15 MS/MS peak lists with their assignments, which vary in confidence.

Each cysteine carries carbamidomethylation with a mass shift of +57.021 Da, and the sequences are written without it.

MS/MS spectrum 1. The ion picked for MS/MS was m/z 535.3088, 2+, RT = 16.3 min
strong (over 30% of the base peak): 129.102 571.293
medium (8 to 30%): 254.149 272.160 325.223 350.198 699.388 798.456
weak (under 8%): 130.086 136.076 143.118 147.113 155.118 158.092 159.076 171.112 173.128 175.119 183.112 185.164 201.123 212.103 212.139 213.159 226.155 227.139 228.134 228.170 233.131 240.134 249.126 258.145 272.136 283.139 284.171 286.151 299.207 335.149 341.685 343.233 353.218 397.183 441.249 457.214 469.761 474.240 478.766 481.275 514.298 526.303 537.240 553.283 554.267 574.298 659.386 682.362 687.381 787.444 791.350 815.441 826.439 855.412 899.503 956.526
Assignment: LGTVKPNANR
Certainty: very high, 99%
Annotation:
m/z 143.118: a2
m/z 158.092: y1-17
m/z 159.076: GT internal
m/z 171.112: b2
m/z 173.128: TV-28 internal
m/z 175.119: y1
m/z 183.112: TV-18 internal
m/z 201.123: TV internal
m/z 212.103: PN internal
m/z 226.155: KP internal
m/z 228.170: VK internal
m/z 240.134: GTV-18 internal
m/z 254.149: b3-18
m/z 258.145: GTV internal
m/z 272.136: y2-17
m/z 272.160: b3
m/z 283.139: PNA internal
m/z 286.151: y5^2
m/z 325.223: VKP internal
m/z 341.685: y6-17^2
m/z 350.198: y6^2
m/z 353.218: b4-18
m/z 397.183: PNAN internal
m/z 441.249: y8-18^2
m/z 457.214: y4-17
m/z 469.761: y9-18^2
m/z 474.240: y4
m/z 478.766: y9^2
m/z 526.303: parent-18^2
m/z 554.267: y5-17
m/z 571.293: y5
m/z 682.362: y6-17
m/z 699.388: y6
m/z 798.456: y7
m/z 899.503: y8
m/z 956.526: y9

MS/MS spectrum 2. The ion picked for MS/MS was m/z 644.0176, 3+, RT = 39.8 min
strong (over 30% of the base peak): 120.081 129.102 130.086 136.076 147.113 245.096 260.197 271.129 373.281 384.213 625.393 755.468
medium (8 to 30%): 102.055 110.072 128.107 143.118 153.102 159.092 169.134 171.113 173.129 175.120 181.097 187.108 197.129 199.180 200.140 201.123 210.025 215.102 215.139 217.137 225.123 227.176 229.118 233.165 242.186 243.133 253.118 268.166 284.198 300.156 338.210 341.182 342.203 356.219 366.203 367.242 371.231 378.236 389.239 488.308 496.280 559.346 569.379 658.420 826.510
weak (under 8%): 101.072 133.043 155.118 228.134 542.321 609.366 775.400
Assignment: GVPM(+15.99)PDKYSLAPVAVELK
Certainty: high, 90%
Annotation:
m/z 102.055: imm(E)
m/z 129.102: a2
m/z 130.086: y1-17
m/z 136.076: imm(Y)
m/z 147.113: y1
m/z 242.186: y2-18
m/z 260.197: y2
m/z 268.166: APV internal
m/z 300.156: AVE internal
m/z 341.182: PDK internal
m/z 342.203: VEL internal
m/z 371.231: y3-18
m/z 378.236: y7^2
m/z 389.239: y3
m/z 488.308: y4
m/z 496.280: PVAVE internal
m/z 542.321: y5-17
m/z 559.346: y5
m/z 658.420: y6
m/z 755.468: y7
m/z 826.510: y8

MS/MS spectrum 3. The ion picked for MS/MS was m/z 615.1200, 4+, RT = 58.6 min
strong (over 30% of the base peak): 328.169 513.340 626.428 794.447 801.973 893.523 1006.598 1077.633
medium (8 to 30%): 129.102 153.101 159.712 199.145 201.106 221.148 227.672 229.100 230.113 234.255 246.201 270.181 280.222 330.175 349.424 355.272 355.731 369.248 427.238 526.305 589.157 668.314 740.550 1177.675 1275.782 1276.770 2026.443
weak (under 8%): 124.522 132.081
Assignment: KILSAITQPMVVVAIVGLYRTGK
Certainty: high, 90%
Annotation:
m/z 129.102: y1-18
m/z 199.145: VV internal
m/z 201.106: PM-28 internal
m/z 229.100: PM internal
m/z 230.113: TQ internal
m/z 270.181: VVA internal
m/z 328.169: PMV internal
m/z 355.272: b3
m/z 355.731: b7-17^2
m/z 369.248: VVVA internal
m/z 427.238: PMVV internal
m/z 513.340: b5
m/z 526.305: PMVVV internal
m/z 626.428: b6
m/z 794.447: y7
m/z 801.973: y15^2
m/z 893.523: y8
m/z 1006.598: y9
m/z 1077.633: y10
m/z 1275.782: y12

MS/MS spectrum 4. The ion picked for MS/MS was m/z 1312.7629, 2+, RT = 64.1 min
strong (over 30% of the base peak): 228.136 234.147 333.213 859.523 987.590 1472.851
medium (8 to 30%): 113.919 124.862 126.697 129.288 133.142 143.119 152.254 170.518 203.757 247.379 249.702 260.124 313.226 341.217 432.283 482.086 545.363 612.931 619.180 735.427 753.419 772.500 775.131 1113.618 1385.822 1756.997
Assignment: AKAKAVGIQ(+0.98)GNLSGDLLQSGGLLVVSK
Certainty: high, 85%
Competing matches: other (very low, 15%)
Annotation:
m/z 228.136: NL internal
m/z 234.147: y2
m/z 333.213: y3
m/z 432.283: y4
m/z 545.363: y5
m/z 772.500: y8
m/z 859.523: y9
m/z 987.590: y10
m/z 1113.618: y23^2
m/z 1385.822: y14
m/z 1472.851: y15
m/z 1756.997: y18

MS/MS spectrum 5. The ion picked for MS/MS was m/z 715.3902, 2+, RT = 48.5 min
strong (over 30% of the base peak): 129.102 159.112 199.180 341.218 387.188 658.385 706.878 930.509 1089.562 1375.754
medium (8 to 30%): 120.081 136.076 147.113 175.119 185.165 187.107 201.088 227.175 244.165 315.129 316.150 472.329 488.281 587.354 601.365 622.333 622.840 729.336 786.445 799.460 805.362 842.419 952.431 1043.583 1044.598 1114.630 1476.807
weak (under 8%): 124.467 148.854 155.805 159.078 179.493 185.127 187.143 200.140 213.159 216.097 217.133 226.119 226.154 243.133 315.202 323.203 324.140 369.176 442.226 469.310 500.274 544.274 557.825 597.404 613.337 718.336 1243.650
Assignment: SVEALMSDKKPPK
Certainty: very high, 99%
Annotation:
m/z 129.102: y1-18
m/z 147.113: y1
m/z 159.112: a2
m/z 185.127: AL internal
m/z 187.107: b2
m/z 201.088: EA internal
m/z 226.154: y2-18
m/z 244.165: y2
m/z 316.150: b3
m/z 341.218: y3
m/z 369.176: b4-18
m/z 387.188: b4
m/z 469.310: y4
m/z 500.274: b5
m/z 557.825: y10^2
m/z 597.404: y5
m/z 613.337: y11-18^2
m/z 622.333: y11^2
m/z 622.840: y11^2 iso1
m/z 706.878: parent-17^2
m/z 718.336: b7
m/z 799.460: y7
m/z 930.509: y8
m/z 1043.583: y9
m/z 1089.562: b10
m/z 1114.630: y10
m/z 1243.650: y11

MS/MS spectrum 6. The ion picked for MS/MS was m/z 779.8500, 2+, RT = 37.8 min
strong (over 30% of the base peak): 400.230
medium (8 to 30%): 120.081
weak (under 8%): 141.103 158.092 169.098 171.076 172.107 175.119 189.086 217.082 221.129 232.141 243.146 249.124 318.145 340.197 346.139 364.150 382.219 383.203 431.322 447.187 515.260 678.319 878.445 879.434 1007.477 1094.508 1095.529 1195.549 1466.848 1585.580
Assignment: TDFTSEVTYDPAGR
Certainty: high, 90%
Annotation:
m/z 120.081: imm(F)
m/z 141.103: PA-28 internal
m/z 158.092: y1-17
m/z 169.098: PA internal
m/z 175.119: y1
m/z 189.086: a2
m/z 217.082: b2
m/z 221.129: FT-28 internal
m/z 232.141: y2
m/z 249.124: FT internal
m/z 346.139: b3-18
m/z 364.150: b3
m/z 382.219: y4-18
m/z 383.203: y4-17
m/z 400.230: y4
m/z 447.187: b4-18
m/z 515.260: y5
m/z 678.319: y6
m/z 878.445: y8
m/z 1007.477: y9
m/z 1094.508: y10
m/z 1195.549: y11

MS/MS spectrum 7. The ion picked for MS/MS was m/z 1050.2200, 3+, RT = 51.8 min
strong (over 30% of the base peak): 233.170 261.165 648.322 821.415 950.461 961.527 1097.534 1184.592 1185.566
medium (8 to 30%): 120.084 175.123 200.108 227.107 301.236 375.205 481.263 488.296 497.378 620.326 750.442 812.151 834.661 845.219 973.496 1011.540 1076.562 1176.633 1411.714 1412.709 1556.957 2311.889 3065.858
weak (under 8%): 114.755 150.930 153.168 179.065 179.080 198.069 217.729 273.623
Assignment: (+42.01)-ESPKEPEQLRKLFIGGLSFETTDESLR
Certainty: low, 60%
Competing matches: other (low, 40%)
Annotation:
m/z 821.415: y7
m/z 950.461: y8

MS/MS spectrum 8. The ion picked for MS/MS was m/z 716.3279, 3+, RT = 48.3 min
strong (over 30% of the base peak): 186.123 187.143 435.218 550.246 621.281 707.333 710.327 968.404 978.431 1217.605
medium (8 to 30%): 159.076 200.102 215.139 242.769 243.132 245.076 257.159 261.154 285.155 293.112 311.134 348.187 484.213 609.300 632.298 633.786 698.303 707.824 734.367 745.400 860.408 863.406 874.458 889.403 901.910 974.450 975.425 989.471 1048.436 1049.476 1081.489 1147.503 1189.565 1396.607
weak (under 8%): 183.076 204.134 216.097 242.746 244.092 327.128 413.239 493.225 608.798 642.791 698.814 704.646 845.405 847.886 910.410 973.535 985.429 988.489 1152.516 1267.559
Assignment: QAQQERDELADEIAN(+0.98)SSGKG
Certainty: very high, 99%
Annotation:
m/z 183.076: b2-17
m/z 186.123: y2-18
m/z 200.102: b2
m/z 204.134: y2
m/z 215.139: EL-28 internal
m/z 243.132: EL internal
m/z 245.076: DE internal
m/z 261.154: y3
m/z 311.134: b3-17
m/z 348.187: y4
m/z 435.218: y5
m/z 484.213: b8-18^2
m/z 493.225: b8^2
m/z 550.246: y6
m/z 621.281: y7
m/z 633.786: b11-18^2
m/z 642.791: b11^2
m/z 698.303: b12-18^2
m/z 710.327: parent-18^3
m/z 734.367: y8
m/z 845.405: y9-18
m/z 847.886: b15-18^2
m/z 863.406: y9
m/z 901.910: y17-17^2
m/z 910.410: y17^2
m/z 968.404: b8-17
m/z 974.450: y18^2
m/z 978.431: y10
m/z 985.429: b8
m/z 1049.476: y11
m/z 1081.489: b9-17
m/z 1152.516: b10-17
m/z 1267.559: b11-17
m/z 1396.607: b12-17

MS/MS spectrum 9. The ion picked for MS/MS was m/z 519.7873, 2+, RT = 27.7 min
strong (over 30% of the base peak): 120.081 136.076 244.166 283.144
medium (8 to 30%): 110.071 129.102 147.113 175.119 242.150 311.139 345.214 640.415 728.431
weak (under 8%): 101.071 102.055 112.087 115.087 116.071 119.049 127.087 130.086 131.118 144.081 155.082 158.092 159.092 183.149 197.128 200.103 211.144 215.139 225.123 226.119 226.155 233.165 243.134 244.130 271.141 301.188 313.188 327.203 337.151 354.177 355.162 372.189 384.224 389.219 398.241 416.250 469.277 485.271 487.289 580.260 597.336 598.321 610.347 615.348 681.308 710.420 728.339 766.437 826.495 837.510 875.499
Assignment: YFLQAATPK
Certainty: very high, 99%
Annotation:
m/z 101.071: imm(Q)
m/z 120.081: imm(F)
m/z 129.102: y1-18
m/z 130.086: y1-17
m/z 136.076: imm(Y)
m/z 147.113: y1
m/z 200.103: QA internal
m/z 226.119: AAT-18 internal
m/z 226.155: y2-18
m/z 242.150: LQ internal
m/z 244.130: AAT internal
m/z 244.166: y2
m/z 271.141: QAA internal
m/z 283.144: a2
m/z 311.139: b2
m/z 313.188: LQA internal
m/z 327.203: y3-18
m/z 345.214: y3
m/z 372.189: QAAT internal
m/z 384.224: LQAA internal
m/z 389.219: FLQ internal
m/z 398.241: y4-18
m/z 416.250: y4
m/z 469.277: y5-18
m/z 487.289: y5
m/z 597.336: y6-18
m/z 598.321: y6-17
m/z 615.348: y6
m/z 710.420: y7-18
m/z 728.431: y7
m/z 875.499: y8

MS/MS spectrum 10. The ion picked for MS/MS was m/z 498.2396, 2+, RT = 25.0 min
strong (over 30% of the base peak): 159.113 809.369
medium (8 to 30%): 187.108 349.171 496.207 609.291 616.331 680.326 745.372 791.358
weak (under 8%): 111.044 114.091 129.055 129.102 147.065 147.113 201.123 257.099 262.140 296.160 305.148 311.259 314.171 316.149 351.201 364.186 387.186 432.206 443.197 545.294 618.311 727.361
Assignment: SVEALM(+15.99)SDK
Certainty: very high, 99%
Annotation:
m/z 129.102: y1-18
m/z 147.113: y1
m/z 159.113: a2
m/z 187.108: b2
m/z 262.140: y2
m/z 296.160: EAL-18 internal
m/z 305.148: y5^2
m/z 314.171: EAL internal
m/z 316.149: b3
m/z 349.171: y3
m/z 387.186: b4
m/z 432.206: y4-64
m/z 496.207: y4
m/z 545.294: y5-64
m/z 609.291: y5
m/z 616.331: y6-64
m/z 680.326: y6
m/z 745.372: y7-64
m/z 791.358: y7-18
m/z 809.369: y7

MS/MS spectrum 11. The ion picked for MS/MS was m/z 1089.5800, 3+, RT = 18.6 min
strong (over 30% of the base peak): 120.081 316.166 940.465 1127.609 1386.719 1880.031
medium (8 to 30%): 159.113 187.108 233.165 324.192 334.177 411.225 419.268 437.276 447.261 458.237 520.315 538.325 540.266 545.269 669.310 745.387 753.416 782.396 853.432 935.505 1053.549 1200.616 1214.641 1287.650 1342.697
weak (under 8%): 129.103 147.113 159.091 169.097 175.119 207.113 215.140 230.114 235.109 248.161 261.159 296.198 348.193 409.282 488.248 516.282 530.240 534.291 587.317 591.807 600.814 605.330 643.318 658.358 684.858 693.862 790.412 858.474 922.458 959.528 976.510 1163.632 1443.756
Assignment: (+42.01)-LEDLRQGLLPVLESFKVSFLSALEEYTK
Certainty: high, 90%
Annotation:
m/z 120.081: imm(F)
m/z 129.103: y1-18
m/z 147.113: y1
m/z 159.113: VS-28 internal
m/z 169.097: VS-18 internal
m/z 187.108: VS internal
m/z 207.113: SF-28 internal
m/z 233.165: FL-28 internal
m/z 235.109: SF internal
m/z 248.161: y2
m/z 261.159: FL internal
m/z 316.166: VSF-18 internal
m/z 334.177: VSF internal
m/z 348.193: SFL internal
m/z 411.225: y3
m/z 447.261: VSFL internal
m/z 540.266: y4
m/z 591.807: y10-18^2
m/z 600.814: y10^2
m/z 669.310: y5
m/z 684.858: y12-18^2
m/z 693.862: y12^2
m/z 782.396: y6
m/z 853.432: y7
m/z 922.458: y8-18
m/z 940.465: y8
m/z 1053.549: y9
m/z 1200.616: y10
m/z 1287.650: y11
m/z 1386.719: y12

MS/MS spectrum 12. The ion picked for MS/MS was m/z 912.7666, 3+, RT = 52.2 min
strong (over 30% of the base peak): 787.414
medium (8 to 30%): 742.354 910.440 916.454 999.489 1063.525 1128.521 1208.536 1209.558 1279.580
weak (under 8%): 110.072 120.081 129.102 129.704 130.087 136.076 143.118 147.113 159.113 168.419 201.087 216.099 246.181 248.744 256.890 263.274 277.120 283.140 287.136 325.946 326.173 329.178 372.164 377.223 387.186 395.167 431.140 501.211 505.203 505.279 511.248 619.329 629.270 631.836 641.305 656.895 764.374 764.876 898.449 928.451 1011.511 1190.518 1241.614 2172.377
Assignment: (+43.01)-YHEQLTVAEITNACFEPANQMVK
Certainty: high, 90%
Annotation:
m/z 110.072: imm(H)
m/z 120.081: imm(F)
m/z 129.102: y1-18
m/z 130.087: y1-17
m/z 136.076: imm(Y)
m/z 147.113: y1
m/z 201.087: AE internal
m/z 216.099: TN internal
m/z 246.181: y2
m/z 277.120: FE internal
m/z 283.140: PAN internal
m/z 287.136: TNA internal
m/z 377.223: y3
m/z 395.167: HEQ internal
m/z 505.279: y4
m/z 619.329: y5
m/z 641.305: PANQMV internal
m/z 787.414: y7
m/z 898.449: y8-18
m/z 916.454: y8
m/z 1063.525: y9

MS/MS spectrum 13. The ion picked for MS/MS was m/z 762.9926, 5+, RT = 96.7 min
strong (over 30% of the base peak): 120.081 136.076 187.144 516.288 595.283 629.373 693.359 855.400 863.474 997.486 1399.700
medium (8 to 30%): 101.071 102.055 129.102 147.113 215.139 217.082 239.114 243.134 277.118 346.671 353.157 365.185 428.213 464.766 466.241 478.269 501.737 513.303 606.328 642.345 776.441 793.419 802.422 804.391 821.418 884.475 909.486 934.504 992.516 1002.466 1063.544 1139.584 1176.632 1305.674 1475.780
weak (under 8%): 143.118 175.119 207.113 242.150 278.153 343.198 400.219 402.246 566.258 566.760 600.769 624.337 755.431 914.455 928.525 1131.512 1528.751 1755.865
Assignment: TEMIQTSKTEITDLRRTMQELEIELQSQLSMK
Certainty: high, 90%
Annotation:
m/z 101.071: imm(Q)
m/z 102.055: imm(E)
m/z 129.102: y1-18
m/z 147.113: y1
m/z 278.153: y2
m/z 365.185: y3
m/z 478.269: y4
m/z 566.760: b10-17^2
m/z 606.328: y5
m/z 693.359: y6
m/z 804.391: y7-17
m/z 821.418: y7
m/z 934.504: y8
m/z 1063.544: y9
m/z 1176.632: y10
m/z 1305.674: y11

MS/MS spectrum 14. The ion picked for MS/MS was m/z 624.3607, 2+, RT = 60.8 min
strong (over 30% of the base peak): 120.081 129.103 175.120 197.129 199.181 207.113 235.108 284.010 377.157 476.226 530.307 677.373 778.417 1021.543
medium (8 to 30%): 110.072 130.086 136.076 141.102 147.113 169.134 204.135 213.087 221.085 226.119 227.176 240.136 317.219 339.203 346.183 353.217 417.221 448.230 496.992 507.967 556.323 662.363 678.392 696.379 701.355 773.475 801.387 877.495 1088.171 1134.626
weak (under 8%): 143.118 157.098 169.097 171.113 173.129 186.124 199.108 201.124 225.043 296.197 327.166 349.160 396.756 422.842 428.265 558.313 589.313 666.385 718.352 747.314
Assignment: ILGSVTFLAGNR
Certainty: very high, 99%
Annotation:
m/z 120.081: imm(F)
m/z 175.120: y1
m/z 199.181: a2
m/z 227.176: b2
m/z 346.183: y3
m/z 353.217: b4-18
m/z 417.221: y4
m/z 530.307: y5
m/z 677.373: y6
m/z 778.417: y7
m/z 877.495: y8
m/z 1021.543: y10
m/z 1134.626: y11

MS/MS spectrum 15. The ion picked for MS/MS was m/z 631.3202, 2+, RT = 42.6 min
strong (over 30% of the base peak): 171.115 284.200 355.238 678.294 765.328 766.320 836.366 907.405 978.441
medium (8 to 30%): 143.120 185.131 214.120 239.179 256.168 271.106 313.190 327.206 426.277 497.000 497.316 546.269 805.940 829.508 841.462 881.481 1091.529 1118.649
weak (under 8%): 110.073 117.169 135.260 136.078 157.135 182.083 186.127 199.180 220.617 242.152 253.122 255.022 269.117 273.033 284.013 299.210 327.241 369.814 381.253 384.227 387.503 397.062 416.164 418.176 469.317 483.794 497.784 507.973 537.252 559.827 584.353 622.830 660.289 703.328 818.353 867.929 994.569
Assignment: AVLAAASPYFHD
Certainty: very high, 99%
Annotation:
m/z 110.073: imm(H)
m/z 136.078: imm(Y)
m/z 143.120: a2
m/z 157.135: LA-28 internal
m/z 171.115: b2
m/z 185.131: LA internal
m/z 214.120: AAA internal
m/z 256.168: LAA internal
m/z 271.106: y2
m/z 284.200: b3
m/z 327.206: LAAA internal
m/z 327.241: a4
m/z 355.238: b4
m/z 418.176: y3
m/z 426.277: b5
m/z 469.317: a6
m/z 497.316: b6
m/z 546.269: y10^2
m/z 660.289: y5-18
m/z 678.294: y5
m/z 765.328: y6
m/z 818.353: y7-18
m/z 836.366: y7
m/z 907.405: y8
m/z 978.441: y9
m/z 1091.529: y10

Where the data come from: Organism(s): Homo sapiens. Ion dissociation was performed by HCD.